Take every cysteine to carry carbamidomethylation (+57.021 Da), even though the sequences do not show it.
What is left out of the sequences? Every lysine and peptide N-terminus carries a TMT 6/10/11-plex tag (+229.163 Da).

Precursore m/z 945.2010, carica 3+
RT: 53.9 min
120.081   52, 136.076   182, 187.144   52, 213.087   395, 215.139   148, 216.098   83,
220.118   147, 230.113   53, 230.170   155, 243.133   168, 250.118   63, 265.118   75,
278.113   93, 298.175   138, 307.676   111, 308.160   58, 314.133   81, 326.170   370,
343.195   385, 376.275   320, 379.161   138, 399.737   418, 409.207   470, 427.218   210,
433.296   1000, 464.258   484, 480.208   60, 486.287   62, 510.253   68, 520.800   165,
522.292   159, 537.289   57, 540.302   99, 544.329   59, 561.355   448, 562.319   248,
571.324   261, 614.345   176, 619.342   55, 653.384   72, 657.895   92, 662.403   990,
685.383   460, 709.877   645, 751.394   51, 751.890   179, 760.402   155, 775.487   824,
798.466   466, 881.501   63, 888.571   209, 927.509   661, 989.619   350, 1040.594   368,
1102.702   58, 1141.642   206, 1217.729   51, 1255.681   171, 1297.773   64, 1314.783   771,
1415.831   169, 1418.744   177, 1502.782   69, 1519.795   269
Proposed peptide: AANQALELTNYTPDITIITQGK - firm, 99%
Mods: only the fixed ones | Intensity explained: 73% | Protein match: NAD(P)/FAD-dependent oxidoreductase (DQK91_07095, A0A6P1ZLX6) | Position in protein: 153-174
Fragment ions: y1 at 376.275 | y2 at 433.296 | y3 at 561.355 | y4 at 662.403 | y5 at 775.487 | y6 at 888.571 | y7 at 989.619 | y8 at 1102.702 | y9 at 1217.729 | y10 at 1314.783 | y10^2 at 657.895 | y11 at 1415.831 | b3 at 486.287 | b4 at 614.345 | b5 at 685.383 | b6 at 798.466 | b7 at 927.509 | b8 at 1040.594 | b9 at 1141.642 | b10 at 1255.681 | b11 at 1418.744 | b12 at 1519.795 | y3-NH3 at 544.329 | int. LT-CO at 187.144 | int. PD at 213.087 | int. LT at 215.139 | int. TN at 216.098 | int. TQ at 230.113 | int. LE at 243.133 | int. NY-CO at 250.118 | int. YT at 265.118 | int. NY at 278.113 | int. TPD at 314.133 | int. PDI at 326.170 | int. ITQ at 343.195 | int. TNY at 379.161 | int. TPDI at 427.218 | int. TNYT at 480.208 | int. PDITI at 540.302 | int. PDITII at 653.384 | imm Y at 136.076 | intact tag at 230.170

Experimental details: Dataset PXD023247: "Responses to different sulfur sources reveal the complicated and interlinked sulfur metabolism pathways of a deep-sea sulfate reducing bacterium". The specimen is from Oceanidesulfovibrio marinus. Experimental condition: run type: fraction series; strain: CS1; material: cells. The protease here was trypsin. Run on Q Exactive Plus, fragmented with HCD.